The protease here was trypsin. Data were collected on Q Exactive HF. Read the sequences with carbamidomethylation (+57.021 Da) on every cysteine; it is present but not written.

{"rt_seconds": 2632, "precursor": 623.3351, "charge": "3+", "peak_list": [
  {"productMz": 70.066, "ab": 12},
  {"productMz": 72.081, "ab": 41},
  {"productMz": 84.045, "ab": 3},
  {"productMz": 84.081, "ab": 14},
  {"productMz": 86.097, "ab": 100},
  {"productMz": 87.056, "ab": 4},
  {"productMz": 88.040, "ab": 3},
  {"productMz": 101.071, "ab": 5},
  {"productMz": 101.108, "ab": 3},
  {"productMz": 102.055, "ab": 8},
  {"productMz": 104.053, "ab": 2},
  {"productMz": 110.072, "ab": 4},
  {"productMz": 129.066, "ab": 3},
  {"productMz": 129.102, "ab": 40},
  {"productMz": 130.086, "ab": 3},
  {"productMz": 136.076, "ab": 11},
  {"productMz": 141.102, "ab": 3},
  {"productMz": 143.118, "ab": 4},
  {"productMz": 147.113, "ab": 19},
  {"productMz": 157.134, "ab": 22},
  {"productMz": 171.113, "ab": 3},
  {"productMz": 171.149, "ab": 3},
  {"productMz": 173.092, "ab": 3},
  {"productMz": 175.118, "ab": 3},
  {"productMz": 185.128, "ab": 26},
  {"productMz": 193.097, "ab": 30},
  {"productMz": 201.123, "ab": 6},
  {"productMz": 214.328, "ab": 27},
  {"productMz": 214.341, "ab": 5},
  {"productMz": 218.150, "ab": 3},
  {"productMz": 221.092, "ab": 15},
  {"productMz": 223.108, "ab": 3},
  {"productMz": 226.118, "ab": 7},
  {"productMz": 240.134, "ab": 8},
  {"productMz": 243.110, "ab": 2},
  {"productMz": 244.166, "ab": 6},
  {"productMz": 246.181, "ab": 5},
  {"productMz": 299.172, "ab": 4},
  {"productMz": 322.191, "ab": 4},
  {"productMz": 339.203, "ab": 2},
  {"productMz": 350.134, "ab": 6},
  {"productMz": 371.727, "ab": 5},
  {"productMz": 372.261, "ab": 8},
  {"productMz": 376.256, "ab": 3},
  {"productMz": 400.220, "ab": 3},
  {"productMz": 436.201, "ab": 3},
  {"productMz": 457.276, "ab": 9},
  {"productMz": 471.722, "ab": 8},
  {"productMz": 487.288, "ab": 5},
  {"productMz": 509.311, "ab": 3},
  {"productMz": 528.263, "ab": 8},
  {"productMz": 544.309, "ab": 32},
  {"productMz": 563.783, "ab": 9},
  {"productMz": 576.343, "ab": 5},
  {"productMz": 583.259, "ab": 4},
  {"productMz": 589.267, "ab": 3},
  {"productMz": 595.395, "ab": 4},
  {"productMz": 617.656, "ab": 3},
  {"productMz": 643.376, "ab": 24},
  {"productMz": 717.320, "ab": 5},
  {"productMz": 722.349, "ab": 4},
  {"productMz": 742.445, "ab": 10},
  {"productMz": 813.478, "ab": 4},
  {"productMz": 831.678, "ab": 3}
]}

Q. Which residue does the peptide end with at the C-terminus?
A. Lysine, i.e. K.

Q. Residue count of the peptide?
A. The peptide is 18 residues long.

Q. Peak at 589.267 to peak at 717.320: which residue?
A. Measured gap 128.053 versus residue mass 128.059: a match to glutamine (Q).

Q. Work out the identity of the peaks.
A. 70.066: Imm-P, 72.081: Imm-V, 84.045: Imm-E-H2O, 84.081: Imm-K-NH3, 86.097: Imm-L/I, 88.040: Imm-D, 101.071: Imm-Q, 101.108: a1, 102.055: Imm-E, 104.053: Imm-M, 129.066: internal GA, 129.102: y1-H2O, 130.086: y1-NH3, 143.118: internal AV-CO, 147.113: y1, 157.134: internal AL-CO, 171.113: internal AV, 185.128: internal AL, 226.118: internal QP, 240.134: b2-H2O, 244.166: y2, 322.191: y6++, 339.203: internal PGAL, 371.727: y7++, 372.261: y3, 400.220: internal VGDK, 436.201: b8++, 471.722: b9++, 487.288: y4, 509.311: internal PGALAV, 528.263: b10++, 544.309: y5, 563.783: b11++, 576.343: y12++, 589.267: b5, 617.656: parent-NH3+++, 643.376: y6, 717.320: b6, 742.445: y7, 813.478: y8

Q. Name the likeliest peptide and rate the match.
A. KEMAEQPGALAVVGDKPK
How sure: near certain, 99%

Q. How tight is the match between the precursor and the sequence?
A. Against the calculated m/z of 623.3364, the error is -2.1 ppm.

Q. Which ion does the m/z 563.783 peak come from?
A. It is b11++ at m/z 563.783: the first 11 residues (KEMAEQPGALA), charge 2+.